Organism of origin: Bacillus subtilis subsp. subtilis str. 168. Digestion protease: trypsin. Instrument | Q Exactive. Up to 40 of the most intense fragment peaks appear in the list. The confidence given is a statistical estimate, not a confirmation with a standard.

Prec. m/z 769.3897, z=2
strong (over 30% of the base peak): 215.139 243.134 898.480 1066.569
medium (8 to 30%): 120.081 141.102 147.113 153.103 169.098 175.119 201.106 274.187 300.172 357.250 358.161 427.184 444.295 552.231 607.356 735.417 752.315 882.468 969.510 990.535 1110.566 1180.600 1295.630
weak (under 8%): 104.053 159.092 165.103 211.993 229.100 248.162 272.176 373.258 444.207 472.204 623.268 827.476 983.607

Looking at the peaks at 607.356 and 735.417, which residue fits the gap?
Delta = 128.061; match: glutamine (Q) (residue mass 128.059).

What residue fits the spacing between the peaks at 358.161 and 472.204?
The distance between the peaks is 114.043, which fits the residue mass of asparagine (N), 114.043.

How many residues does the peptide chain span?
13 amino acid residues.

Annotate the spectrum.
y1 +R at 175.119, y2 +V at 274.187, y3 +V at 373.258, y4 +A at 444.295, y5 +Y at 607.356, y6 +Q at 735.417, y7 +Y at 898.480, y8 +A at 969.510, y9 +P at 1066.569, y11 +DN at 1295.630, b2 +LE at 243.134, b3 +D at 358.161, b4 +N at 472.204, b5-NH3 at 552.231, b6-NH3 at 623.268, a2 at 215.139, a4 at 444.207, int PA-CO at 141.102, int PA at 169.098

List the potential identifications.
LEDNPAYQYAVVR (90%)

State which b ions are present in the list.
b2, b3 and b4.

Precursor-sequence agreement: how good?
With a calculated m/z of 769.3859, the error comes to +4.9 ppm.

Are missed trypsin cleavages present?
No missed cleavages.

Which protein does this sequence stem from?
Glucose-6-phosphate isomerase (pgi, P80860), residues 245 to 257.